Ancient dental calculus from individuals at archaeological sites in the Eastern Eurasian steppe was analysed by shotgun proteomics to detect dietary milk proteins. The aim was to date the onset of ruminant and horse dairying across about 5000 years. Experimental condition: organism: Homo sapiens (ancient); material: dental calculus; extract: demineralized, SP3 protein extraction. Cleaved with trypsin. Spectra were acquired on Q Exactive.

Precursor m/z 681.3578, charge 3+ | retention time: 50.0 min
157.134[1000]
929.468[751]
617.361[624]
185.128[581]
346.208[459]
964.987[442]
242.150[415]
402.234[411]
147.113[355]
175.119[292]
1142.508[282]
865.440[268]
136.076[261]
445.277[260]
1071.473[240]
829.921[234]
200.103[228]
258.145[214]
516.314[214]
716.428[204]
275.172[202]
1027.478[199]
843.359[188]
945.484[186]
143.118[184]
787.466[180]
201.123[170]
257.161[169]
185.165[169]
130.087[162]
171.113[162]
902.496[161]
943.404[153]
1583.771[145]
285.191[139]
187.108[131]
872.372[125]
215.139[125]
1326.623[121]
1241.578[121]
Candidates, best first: {"LAGAAAERGDDLDAVTAVAQK": 0.99}
PTMs: none
Formula: C85H144N26O32
Error: +3.7 ppm
Intensity explained: 73%
Backbone bonds with an ion: 15 of 20
Order not shown by the fragments: A6-D11
Ion assignments:
157.134[1000] a2
929.468[751] y19++
617.361[624] y6
185.128[581] b2
346.208[459] y3
964.987[442] y20++
242.150[415] b3
402.234[411] n/a
147.113[355] y1
175.119[292] n/a
1142.508[282] n/a
865.440[268] y17++
136.076[261] n/a
445.277[260] y4
1071.473[240] n/a
829.921[234] y16++
200.103[228] internal AQ
258.145[214] y2-NH3
516.314[214] y5
716.428[204] y7
275.172[202] y2
1027.478[199] b11
843.359[188] n/a
945.484[186] n/a
143.118[184] internal AV-CO
787.466[180] y8
201.123[170] internal VT
257.161[169] y2-H2O
185.165[169] n/a
130.087[162] y1-NH3
171.113[162] internal AV
902.496[161] y9
943.404[153] n/a
1583.771[145] n/a
285.191[139] n/a
187.108[131] n/a
872.372[125] n/a
215.139[125] n/a
1326.623[121] b14
1241.578[121] n/a